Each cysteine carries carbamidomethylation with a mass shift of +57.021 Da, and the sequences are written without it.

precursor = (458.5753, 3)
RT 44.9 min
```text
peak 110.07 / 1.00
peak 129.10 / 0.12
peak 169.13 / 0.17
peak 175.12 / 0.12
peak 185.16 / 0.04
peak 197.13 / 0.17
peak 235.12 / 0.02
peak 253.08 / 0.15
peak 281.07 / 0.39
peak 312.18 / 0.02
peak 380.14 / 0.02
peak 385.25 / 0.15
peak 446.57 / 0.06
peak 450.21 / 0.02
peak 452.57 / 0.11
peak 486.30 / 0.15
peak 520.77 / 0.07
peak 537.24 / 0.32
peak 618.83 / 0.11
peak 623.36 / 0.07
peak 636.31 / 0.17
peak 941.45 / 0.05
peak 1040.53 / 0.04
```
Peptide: HPVVCSAHTPLR - very strong, 99%
PTMs: only the fixed ones; Theoretical neutral mass: 1372.7034 Da; Error: +0.5 ppm; Matched intensity: 63%; Backbone bonds with an ion: 8 of 11; Precursor neutral mass: 1372.704 Da
Fragment annotation:
* 110.07 = imm. H
* 169.13 = internal PV-CO
* 175.12 = y1
* 197.13 = internal PV
* 235.12 = b2
* 312.18 = y5++
* 385.25 = y3
* 452.57 = p-H2O+++
* 486.30 = y4
* 520.77 = y9++
* 618.83 = y11++
* 623.36 = y5
* 941.45 = y8
* 1040.53 = y9

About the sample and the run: Taxon: Pseudomonas putida KT2440. The peptides come from proteins digested with trypsin. Spectra were acquired on LTQ Orbitrap XL.